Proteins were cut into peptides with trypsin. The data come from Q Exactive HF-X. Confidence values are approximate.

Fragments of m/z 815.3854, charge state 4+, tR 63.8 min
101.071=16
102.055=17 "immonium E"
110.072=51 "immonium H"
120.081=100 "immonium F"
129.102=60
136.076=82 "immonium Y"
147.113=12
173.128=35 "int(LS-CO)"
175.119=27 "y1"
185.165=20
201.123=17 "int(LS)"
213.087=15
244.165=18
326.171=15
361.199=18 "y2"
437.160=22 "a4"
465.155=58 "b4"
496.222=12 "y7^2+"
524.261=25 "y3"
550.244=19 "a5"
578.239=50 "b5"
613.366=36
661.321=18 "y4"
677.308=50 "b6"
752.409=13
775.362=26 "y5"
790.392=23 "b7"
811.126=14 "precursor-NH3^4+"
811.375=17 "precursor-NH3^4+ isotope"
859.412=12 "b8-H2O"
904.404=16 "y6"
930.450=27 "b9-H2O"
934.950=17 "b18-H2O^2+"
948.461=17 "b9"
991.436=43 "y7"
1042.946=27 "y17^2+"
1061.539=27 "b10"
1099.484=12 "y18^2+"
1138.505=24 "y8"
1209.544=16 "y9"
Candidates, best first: {"C(+39.99)SPHLVLSALLSDNHSATYAFSENHYWR": "70%"}
Neutral mass: 3257.512 Da